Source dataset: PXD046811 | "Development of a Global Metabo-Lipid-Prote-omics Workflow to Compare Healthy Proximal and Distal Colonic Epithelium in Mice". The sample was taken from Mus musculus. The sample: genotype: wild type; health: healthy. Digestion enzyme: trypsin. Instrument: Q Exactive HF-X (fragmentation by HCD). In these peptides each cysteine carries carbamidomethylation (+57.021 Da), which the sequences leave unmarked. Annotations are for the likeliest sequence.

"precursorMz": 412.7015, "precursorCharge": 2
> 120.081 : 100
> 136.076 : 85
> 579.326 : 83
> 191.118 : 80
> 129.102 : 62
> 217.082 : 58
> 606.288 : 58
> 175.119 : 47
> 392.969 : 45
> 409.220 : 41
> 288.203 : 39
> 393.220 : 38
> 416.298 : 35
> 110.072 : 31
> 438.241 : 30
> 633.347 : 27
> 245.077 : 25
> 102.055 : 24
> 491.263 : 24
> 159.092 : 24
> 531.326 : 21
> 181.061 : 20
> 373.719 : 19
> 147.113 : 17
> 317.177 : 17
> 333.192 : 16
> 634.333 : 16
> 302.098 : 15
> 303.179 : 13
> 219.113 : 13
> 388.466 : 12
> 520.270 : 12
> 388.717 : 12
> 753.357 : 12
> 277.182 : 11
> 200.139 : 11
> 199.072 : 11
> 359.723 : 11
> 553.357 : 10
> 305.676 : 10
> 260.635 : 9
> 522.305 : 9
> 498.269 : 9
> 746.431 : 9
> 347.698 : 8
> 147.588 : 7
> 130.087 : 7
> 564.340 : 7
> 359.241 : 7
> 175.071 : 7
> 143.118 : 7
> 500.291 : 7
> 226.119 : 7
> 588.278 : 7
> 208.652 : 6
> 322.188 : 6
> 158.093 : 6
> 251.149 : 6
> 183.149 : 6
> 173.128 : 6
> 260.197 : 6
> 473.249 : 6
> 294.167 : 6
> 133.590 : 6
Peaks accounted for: 147.113 y(1) | 333.192 y(2) | 491.263 y(4) | 606.288 y(5) | 753.357 y(6) | 219.113 b(2) | 129.102 y(1)-H2O | 130.087 y(1)-NH3 | 473.249 y(4)-H2O | 588.278 y(5)-H2O | 191.118 a(2) | 120.081 immonium F | 159.092 immonium W
Candidate peptides:
1. AFDGTWK (0.99)
PTMs: none; Molecular formula: C39H53N9O11; Precursor error: +2.4 ppm; Matched intensity: 30%; Bond coverage: 5 of 6; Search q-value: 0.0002; Precursor neutral mass: 823.388 Da